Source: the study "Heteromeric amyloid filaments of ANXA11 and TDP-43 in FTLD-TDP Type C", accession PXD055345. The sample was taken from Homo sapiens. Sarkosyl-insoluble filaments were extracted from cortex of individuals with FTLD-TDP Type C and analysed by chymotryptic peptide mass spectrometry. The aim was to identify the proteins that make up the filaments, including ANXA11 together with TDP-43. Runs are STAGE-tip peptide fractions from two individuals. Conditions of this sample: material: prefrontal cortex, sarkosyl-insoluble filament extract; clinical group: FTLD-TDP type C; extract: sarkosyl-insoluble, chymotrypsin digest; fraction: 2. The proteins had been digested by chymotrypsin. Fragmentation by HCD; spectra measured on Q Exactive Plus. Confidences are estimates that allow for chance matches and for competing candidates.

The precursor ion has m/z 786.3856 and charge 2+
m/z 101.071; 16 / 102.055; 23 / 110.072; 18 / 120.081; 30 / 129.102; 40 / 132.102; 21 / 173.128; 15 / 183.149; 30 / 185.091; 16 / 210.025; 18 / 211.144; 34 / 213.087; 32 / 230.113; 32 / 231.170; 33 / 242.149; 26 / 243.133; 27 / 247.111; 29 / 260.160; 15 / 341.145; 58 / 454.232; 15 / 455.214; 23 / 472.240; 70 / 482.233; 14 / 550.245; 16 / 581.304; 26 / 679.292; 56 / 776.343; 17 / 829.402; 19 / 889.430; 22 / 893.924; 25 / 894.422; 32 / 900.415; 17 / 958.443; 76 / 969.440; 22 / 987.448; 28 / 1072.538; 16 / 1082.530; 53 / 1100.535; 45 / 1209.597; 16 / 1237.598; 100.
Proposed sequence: SLSGHVGFDSLPDQL, near certain
Monoisotopic mass: 1570.7627 Da
Mass error: -3.9 ppm
Intensity explained: 47%
Cleavages seen: 7 of 14
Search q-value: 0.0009
Organism: Homo sapiens
Order not fixed by the main ion series: S1-H5, G7-D9, P12-D13
Identified fragments: imm. Q 101.071 | imm. H 110.072 | imm. F 120.081 | y1 132.102 | a2 173.128 | y2-H2O 242.149 | y2-NH3 243.133 | y2 260.160 | internal PDQ 341.145 | y4-H2O 454.232 | y4-NH3 455.214 | y4 472.240 | b5 482.233 | b6 581.304 | b9 900.415 | b10-H2O 969.440 | b10 987.448 | y10-H2O 1072.538 | b11-H2O 1082.530 | b11 1100.535 | y11-H2O 1209.597